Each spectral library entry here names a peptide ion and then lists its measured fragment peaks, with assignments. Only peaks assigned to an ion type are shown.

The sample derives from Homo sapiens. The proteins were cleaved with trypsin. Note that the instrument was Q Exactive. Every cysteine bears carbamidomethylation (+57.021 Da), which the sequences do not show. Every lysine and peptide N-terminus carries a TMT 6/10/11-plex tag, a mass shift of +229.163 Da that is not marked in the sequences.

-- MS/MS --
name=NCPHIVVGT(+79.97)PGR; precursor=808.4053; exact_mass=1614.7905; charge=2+
# peak_mz  Height  annotation
110.071  0.21  imm H
112.086  0.14  imm R-NH3
155.081  0.10  internal PG
158.092  0.10  y(1)-NH3
175.119  0.54  y(1)
207.123  0.06  internal PH-CO
230.170  1.00  intact tag
232.140  0.06  y(2)
235.118  0.18  internal PH
312.165  0.26  y(3)-NH3
316.218  0.12  a(1)
329.192  0.84  y(3)
344.212  0.38  b(1)
348.203  0.05  internal PHI
412.230  0.16  y(4)-H3PO4
447.269  0.05  internal PHIV
469.252  0.14  y(5)-H3PO4
475.757  0.11  b(6)^2
476.248  0.31  a(2)
504.243  0.45  b(2)
568.320  0.09  y(6)-H3PO4
601.300  0.05  b(3)
667.390  0.13  y(7)-H3PO4
710.358  0.18  a(4)
738.352  0.67  b(4)
759.418  0.58  parent-H3PO4^2
780.472  0.11  y(8)-H3PO4
823.441  0.24  a(5)
851.439  0.31  b(5)
917.530  0.09  y(9)-H3PO4
922.507  0.05  a(6)
950.502  0.18  b(6)
1014.583  0.33  y(10)-H3PO4
1049.576  0.13  b(7)
1174.613  0.06  y(11)-H3PO4
1189.638  0.09  b(9)-H3PO4
Assignment confidence: confident